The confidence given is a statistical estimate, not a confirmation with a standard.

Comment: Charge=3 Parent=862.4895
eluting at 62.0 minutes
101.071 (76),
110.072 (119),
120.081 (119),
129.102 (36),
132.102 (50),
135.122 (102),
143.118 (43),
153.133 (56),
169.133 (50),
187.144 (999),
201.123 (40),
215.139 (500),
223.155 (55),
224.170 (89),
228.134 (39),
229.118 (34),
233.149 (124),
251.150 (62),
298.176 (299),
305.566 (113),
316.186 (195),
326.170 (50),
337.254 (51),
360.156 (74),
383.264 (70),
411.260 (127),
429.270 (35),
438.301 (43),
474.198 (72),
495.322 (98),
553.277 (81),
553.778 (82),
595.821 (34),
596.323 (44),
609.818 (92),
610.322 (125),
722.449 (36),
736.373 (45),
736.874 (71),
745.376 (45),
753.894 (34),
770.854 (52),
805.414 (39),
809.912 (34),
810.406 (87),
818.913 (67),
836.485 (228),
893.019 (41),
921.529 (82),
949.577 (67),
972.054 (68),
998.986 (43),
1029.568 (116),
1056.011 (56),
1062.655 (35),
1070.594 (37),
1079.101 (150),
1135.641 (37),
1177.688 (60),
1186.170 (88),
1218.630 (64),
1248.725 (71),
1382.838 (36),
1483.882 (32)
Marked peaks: y1 +K(+6) at 153.133; y2 +A at 224.170; y3 +I at 337.254; y3^2 at 169.133; y4 +T at 438.301; y5 +G at 495.322; y7 +NL at 722.449; y8 +N at 836.485; y9 +I at 949.577; y10 +L at 1062.655; y11 +D at 1177.688; y12 +A at 1248.725; y13 +K(+6) at 1382.838; y14 +T at 1483.882; y17^2 +IGM at 893.019; y18^2 +G at 921.529; y19^2 +T at 972.054; y20^2 +D at 1029.568; y21^2 +V at 1079.101; y22^2 +I at 1135.641; y23^2 +T at 1186.170; b2 +TL at 215.139; b3 +T at 316.186; b4 +I at 429.270; y1-18 at 135.122; y21-17^2 at 1070.594; b3-18 at 298.176; b4-18 at 411.260; b15-17^2 at 753.894; a2 at 187.144; int DL-28 at 201.123; int IN at 228.134; int DL at 229.118
First choice: TLTIVDTGIGMTK(+6)ADLINNLGTIAK(+6) (50%); alternatively TLTLVDTGIGMTK(+6)ADLINNLGTIAK(+6) (50%)

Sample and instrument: Organism(s): Mus musculus. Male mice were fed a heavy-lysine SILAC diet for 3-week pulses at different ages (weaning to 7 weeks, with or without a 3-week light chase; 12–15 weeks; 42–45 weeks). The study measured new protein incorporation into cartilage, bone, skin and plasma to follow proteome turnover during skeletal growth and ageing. The sample: treatment: pulsed SILAC heavy lysine diet. Digestion protease: trypsin. Dissociation method: HCD.